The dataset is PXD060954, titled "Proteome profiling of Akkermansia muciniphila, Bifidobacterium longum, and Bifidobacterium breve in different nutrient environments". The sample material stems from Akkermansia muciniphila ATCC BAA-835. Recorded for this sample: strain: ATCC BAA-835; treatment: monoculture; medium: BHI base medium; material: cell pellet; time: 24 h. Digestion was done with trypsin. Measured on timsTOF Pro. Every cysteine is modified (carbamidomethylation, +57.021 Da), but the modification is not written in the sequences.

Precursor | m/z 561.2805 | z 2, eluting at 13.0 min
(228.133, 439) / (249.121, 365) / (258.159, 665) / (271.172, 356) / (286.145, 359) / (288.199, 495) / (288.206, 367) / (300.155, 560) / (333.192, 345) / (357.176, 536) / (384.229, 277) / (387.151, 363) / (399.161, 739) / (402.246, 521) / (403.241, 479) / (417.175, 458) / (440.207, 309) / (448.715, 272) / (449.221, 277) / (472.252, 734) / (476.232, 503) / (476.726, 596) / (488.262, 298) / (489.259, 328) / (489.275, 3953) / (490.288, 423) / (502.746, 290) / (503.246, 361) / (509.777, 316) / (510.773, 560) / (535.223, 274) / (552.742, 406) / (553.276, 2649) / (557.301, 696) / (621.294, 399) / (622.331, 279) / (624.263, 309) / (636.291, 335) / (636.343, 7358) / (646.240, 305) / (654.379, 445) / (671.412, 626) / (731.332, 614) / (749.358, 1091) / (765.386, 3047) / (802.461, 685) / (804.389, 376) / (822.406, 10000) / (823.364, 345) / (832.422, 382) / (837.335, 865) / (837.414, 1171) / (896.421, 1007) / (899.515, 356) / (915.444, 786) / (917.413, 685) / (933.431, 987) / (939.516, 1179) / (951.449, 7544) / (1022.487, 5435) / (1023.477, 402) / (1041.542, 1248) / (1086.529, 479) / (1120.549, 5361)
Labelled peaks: 288.206 is y2; 402.246 is y3; 489.275 is y4; 636.343 is y5; 765.386 is y6; 822.406 is y7; 951.449 is y8; 476.232 is y8²⁺; 1022.487 is y9; 300.155 is b3; 357.176 is b4; 271.172 is y2-NH3; 472.252 is y4-NH3; 804.389 is y7-H2O; 933.431 is y8-H2O; 502.746 is y9-H2O²⁺; 228.133 is internal NL; 387.151 is internal AEGE; 503.246 is y9-H2O²⁺ 13C
Match: VAEGEFSNLR [0.99]
Share of listed intensity explained: 59% | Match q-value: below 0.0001 | Organism: Akkermansia muciniphila | Precursor neutral mass: 1120.546 Da | Residues the ladder does not order: L9-R10